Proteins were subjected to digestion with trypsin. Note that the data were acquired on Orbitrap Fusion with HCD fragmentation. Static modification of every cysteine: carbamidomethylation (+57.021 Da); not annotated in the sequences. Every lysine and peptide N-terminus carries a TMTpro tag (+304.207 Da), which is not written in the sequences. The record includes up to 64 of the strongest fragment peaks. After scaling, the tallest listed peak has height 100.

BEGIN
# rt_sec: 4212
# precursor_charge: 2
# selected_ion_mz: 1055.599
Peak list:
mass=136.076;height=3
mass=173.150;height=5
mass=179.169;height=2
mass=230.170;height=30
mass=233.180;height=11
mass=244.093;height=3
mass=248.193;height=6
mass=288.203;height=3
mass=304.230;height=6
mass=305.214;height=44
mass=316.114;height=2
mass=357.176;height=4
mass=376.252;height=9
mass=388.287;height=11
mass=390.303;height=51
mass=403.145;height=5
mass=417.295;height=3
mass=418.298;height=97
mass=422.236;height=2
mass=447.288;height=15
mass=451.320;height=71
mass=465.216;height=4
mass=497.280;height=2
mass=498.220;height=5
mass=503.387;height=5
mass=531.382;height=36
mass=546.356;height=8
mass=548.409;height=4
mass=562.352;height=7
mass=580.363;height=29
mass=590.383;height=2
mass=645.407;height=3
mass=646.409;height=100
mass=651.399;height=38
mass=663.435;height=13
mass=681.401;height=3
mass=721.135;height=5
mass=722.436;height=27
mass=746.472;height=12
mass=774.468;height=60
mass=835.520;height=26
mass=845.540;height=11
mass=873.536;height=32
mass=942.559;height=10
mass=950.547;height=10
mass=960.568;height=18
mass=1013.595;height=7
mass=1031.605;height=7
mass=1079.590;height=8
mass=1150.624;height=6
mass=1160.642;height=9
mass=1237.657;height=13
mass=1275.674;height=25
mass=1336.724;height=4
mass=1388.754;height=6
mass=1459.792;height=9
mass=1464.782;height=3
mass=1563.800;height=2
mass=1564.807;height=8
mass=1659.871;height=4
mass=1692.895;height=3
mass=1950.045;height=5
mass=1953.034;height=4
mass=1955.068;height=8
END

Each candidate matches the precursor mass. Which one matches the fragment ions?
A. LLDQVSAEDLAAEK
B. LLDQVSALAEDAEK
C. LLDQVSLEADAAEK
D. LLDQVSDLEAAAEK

A = LLDQVSAEDLAAEK. A count of matched b and y ions gives 24 for A, 18 for B, 18 for C and 18 for D.

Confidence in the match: very strong, 99%
Fragment ions:
* 244.093 = int(DQ)
* 305.214 = cleaved tag
* 316.114 = int(AED)
* 357.176 = int(LDQ)
* 390.303 = a1+
* 403.145 = int(SAED)
* 418.298 = b1+
* 451.320 = y1+
* 503.387 = a2+
* 531.382 = b2+
* 562.352 = y2-H2O+
* 580.363 = y2+
* 646.409 = b3+
* 651.399 = y3+
* 722.436 = y4+
* 746.472 = a4+
* 774.468 = b4+
* 835.520 = y5+
* 845.540 = a5+
* 873.536 = b5+
* 942.559 = b6-H2O+
* 950.547 = y6+
* 960.568 = b6+
* 1013.595 = b7-H2O+
* 1031.605 = b7+
* 1079.590 = y7+
* 1150.624 = y8+
* 1160.642 = b8+
* 1237.657 = y9+
* 1275.674 = b9+
* 1336.724 = y10+
* 1388.754 = b10+
* 1459.792 = b11+
* 1464.782 = y11+
* 1659.871 = b13+
* 1692.895 = y13+